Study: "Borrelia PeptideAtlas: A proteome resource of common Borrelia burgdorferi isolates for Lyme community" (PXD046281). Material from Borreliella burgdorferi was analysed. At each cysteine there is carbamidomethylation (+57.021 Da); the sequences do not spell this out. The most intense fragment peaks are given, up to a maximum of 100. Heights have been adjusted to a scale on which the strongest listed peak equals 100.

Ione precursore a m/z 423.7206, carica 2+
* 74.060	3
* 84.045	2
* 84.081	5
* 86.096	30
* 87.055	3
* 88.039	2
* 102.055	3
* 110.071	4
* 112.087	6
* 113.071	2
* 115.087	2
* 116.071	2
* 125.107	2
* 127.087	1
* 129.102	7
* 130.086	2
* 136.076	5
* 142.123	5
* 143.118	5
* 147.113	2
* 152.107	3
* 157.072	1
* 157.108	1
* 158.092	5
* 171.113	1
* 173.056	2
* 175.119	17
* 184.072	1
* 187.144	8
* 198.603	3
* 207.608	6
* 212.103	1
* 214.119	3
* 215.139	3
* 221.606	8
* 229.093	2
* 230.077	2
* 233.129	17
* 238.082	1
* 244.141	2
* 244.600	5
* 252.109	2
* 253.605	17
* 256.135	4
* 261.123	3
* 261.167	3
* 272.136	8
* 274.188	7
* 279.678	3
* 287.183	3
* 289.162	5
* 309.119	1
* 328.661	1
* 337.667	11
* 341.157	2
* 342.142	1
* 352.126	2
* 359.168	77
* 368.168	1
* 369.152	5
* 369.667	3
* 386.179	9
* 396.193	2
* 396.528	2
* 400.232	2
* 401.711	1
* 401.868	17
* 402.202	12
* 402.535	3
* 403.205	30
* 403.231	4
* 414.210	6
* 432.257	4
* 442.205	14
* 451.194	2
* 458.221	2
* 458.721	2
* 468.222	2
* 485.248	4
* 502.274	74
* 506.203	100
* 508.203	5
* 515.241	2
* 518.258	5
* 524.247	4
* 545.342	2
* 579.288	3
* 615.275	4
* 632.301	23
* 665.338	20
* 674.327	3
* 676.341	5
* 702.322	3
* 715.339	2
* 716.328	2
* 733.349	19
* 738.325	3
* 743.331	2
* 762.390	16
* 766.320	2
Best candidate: LN(+0.98)SKNNR
Certainty: fairly high, 90%
Modified residues: deamidation on N2
Molecular formula: C33H59N13O13
Precursor error: -10.5 ppm
Share of listed intensity explained: 19%
Backbone bonds with an ion: 4 of 6
Stretches of unproven order: N2-K4
Assigned peaks: y1 +R = 175.119; y2 +N = 289.162; y3 +N = 403.205; y6 +N(+0.98)SK = 733.349; y1-H2O = 157.108; y1-NH3 = 158.092; y2-NH3 = 272.136; y3-NH3 = 386.179; y6-H2O = 715.339; y6-NH3 = 716.328; b4-NH3^2 = 214.119; imm K-NH3 = 84.081; imm L/I = 86.096; imm N = 87.055; imm R-NH3 = 112.087